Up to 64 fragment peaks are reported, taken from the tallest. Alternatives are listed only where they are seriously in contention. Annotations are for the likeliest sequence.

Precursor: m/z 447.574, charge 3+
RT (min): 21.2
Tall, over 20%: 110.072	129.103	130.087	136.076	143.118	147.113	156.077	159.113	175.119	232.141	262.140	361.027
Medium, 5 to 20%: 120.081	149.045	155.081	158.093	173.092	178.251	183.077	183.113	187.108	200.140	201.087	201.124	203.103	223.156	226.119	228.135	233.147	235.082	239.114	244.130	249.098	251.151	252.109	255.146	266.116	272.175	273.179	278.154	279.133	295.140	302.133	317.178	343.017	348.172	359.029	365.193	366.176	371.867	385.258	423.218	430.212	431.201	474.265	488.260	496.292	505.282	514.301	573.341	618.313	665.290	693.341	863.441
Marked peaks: immonium H 110.072, y1 156.077, y2 255.146, b3 365.193, y4 496.292, a2 200.140, y3-NH3 366.176, y5++ 317.178, b2 228.135, b7++ 423.218, y7 863.441, y9+++ 371.867
Putative peptide: INHLTEHLQVH 99%
Modified residues: none | Formula: C59H93N19O17 | Bond coverage: 7 of 10 | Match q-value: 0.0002 | Neutral mass: 1339.700 Da | Specificity: one end was not made by the enzyme

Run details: The specimen is from Moorella thermoacetica ATCC 39073. Sample conditions: strain: ATCC 39073. Digestion was done with trypsin. The spectra come from Orbitrap Fusion Lumos, and fragmentation was by HCD.